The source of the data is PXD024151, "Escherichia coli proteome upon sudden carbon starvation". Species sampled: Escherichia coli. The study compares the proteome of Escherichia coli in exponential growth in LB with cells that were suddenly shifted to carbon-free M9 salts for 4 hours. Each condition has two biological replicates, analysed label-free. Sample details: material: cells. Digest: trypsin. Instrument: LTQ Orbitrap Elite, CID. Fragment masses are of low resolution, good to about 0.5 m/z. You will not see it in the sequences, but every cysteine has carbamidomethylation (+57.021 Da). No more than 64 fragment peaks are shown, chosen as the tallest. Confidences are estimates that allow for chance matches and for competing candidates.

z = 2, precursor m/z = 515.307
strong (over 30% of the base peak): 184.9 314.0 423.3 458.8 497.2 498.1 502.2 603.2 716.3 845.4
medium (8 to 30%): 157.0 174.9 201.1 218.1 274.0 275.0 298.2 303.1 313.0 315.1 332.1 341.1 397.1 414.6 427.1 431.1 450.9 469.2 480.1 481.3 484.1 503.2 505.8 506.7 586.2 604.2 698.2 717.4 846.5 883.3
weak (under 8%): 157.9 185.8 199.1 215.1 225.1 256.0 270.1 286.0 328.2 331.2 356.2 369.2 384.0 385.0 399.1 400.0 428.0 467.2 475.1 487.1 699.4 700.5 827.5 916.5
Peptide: IAELTAQRK, near certain, 99%
Monoisotopic mass: 1028.5978 Da | Intensity explained: 57% | Backbone bonds with an ion: 8 of 8 | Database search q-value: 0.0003 | Protein: Peptidase T (pepT, P65804) | Position in protein: 400-408 | Species: Escherichia coli | Order not fixed by the main ion series: none
Interpreted peaks: 157.0: a(2), 184.9: b(2), 303.1: y(2), 314.0: b(3), 399.1: a(4), 423.3: y(7)++, 427.1: b(4), 431.1: y(3), 458.8: y(8)++, 502.2: y(4), 503.2: y(4) M+1, 586.2: y(5)-NH3, 603.2: y(5), 604.2: y(5) M+1, 716.3: y(6), 717.4: y(6) M+1, 827.5: y(7)-H2O, 845.4: y(7), 846.5: y(7) M+1, 883.3: b(8), 916.5: y(8)